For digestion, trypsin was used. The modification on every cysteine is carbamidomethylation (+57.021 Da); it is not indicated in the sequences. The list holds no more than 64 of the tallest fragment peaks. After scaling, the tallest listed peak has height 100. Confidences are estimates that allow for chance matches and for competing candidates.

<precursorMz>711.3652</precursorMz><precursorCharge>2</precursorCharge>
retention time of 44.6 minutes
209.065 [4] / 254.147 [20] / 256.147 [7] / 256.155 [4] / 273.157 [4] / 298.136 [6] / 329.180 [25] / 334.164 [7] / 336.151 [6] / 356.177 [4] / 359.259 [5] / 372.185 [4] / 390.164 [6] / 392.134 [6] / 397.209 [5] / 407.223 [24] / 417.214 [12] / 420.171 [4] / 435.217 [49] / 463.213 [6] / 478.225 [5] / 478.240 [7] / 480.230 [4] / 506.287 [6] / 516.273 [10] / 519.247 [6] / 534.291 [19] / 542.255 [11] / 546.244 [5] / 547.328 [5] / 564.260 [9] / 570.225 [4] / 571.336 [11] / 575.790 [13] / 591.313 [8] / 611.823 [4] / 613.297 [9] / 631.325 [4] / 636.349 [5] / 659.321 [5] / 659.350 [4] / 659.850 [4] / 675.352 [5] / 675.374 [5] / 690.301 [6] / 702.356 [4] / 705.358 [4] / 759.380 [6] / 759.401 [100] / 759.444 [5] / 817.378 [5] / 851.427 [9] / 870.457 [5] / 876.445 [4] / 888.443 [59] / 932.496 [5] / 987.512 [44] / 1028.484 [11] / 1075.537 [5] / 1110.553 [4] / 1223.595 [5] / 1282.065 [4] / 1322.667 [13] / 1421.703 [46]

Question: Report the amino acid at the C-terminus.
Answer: Lysine (K)

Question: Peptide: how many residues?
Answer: The peptide is 13 residues long.

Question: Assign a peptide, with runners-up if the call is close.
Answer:
1. VTAYVEPALMEAK	confident, 99%

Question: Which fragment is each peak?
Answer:
mz,ion
478.225,y(4)
591.313,y(5) +L
759.401,y(7) +PA
888.443,y(8) +E
987.512,y(9) +V
575.790,y(10)^2+ +Y
1322.667,y(12) +TA
435.217,b(4)
534.291,b(5) +V
1075.537,b(10)
329.180,y(3)-H2O
254.147,b(3)-H2O
417.214,b(4)-H2O
516.273,b(5)-H2O
702.356,p-H2O^2+
298.136,EPA internal
336.151,TAY internal
463.213,AYVE internal
613.297,PALMEA internal

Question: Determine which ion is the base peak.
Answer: m/z 759.401 is identified as y(7), representing the last 7 residues (PALMEAK), charge 1+.

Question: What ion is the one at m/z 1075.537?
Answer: The signal at m/z 1075.537 is annotated b(10): the first 10 residues (VTAYVEPALM), charge 1+.